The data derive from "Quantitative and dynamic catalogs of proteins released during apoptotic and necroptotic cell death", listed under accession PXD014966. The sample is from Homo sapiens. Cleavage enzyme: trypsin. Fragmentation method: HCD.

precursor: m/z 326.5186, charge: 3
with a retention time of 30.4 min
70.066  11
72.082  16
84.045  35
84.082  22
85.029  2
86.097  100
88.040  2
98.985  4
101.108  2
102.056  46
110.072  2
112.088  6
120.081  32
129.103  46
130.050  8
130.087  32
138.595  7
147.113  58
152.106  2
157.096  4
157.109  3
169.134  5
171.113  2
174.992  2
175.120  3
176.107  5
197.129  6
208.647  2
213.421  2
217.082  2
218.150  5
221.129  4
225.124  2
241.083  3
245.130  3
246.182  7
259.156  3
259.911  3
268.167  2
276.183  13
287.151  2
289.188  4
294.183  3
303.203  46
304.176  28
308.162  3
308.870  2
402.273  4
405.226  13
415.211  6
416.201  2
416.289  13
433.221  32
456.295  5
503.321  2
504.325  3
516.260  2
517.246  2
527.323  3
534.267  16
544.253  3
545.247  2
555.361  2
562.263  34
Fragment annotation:
72.082	immonium V
84.045	immonium E-H2O
84.082	immonium K-NH3
86.097	immonium L/I
101.108	immonium K
102.056	immonium E
112.088	immonium R-NH3
120.081	immonium F
129.103	y1-H2O
130.087	y1-NH3
147.113	y1
152.106	y3^2
157.096	int. GV
171.113	int. LG
208.647	y4^2
246.182	y2
276.183	a2
287.151	b2-NH3
303.203	y3
304.176	b2
405.226	a3
415.211	b3-H2O
416.289	y4
433.221	b3
527.323	y5-H2O
534.267	a4
544.253	b4-H2O
562.263	b4
Peptide candidates: {"RFEELGVK": "99%"}
Mods: none; Calculated monoisotopic mass: 976.5342 Da; Mass error: -0.2 ppm; Cleavages seen: 6 of 7; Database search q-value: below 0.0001